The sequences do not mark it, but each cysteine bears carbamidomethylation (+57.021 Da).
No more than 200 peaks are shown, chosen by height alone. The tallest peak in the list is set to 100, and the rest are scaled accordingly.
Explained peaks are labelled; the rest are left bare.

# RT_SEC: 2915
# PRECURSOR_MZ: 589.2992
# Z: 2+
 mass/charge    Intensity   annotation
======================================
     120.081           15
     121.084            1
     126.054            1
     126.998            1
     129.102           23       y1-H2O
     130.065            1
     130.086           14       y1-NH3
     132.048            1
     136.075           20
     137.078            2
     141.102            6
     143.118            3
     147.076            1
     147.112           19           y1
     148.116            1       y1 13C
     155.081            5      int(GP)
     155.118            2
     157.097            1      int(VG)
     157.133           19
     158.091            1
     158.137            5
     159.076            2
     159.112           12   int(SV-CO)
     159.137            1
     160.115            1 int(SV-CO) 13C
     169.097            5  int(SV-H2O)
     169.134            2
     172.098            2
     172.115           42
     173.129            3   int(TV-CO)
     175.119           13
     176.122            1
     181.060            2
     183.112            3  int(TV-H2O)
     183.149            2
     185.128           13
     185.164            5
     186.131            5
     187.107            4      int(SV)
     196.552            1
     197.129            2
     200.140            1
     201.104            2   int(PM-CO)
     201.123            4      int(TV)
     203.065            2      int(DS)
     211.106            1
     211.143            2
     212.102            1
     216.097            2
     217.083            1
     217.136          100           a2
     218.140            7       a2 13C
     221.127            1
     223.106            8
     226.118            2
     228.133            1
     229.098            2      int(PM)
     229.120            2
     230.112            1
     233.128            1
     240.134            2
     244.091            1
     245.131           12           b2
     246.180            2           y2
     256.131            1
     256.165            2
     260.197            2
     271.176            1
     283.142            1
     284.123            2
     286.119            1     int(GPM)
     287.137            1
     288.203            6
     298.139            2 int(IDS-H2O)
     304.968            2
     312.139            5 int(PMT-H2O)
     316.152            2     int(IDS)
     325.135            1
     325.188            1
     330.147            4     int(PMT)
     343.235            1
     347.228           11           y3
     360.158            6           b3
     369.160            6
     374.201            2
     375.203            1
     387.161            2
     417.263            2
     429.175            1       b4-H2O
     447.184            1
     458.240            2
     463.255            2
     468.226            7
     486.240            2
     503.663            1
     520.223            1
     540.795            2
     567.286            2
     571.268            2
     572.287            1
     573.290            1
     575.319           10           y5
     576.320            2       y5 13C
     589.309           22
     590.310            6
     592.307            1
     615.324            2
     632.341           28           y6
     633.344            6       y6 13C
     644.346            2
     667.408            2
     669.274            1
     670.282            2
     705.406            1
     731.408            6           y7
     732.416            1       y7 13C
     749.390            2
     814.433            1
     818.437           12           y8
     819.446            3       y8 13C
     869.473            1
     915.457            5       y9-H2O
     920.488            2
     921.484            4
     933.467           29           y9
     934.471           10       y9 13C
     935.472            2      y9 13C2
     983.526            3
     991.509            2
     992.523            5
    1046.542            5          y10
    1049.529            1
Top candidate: MIDSVGPMTVK
Reliability: 99%
Also possible: none found
PTMs: none | Calculated monoisotopic mass: 1176.5883 Da | Mass error: -3.7 ppm | Matched intensity: 54% | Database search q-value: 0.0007 | Source protein: Testis-expressed protein 101 (Tex101, Q9JMI7) | Location: 197-207 | Protein's organism: Mus musculus | Neutral mass: 1176.584 Da | Peptide ends: one end was not made by the enzyme

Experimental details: Sample organism: Mus musculus. Experimental condition: material: male germ cells; fraction: fraction 3. Protease used: trypsin. Setup: Q Exactive HF, HCD.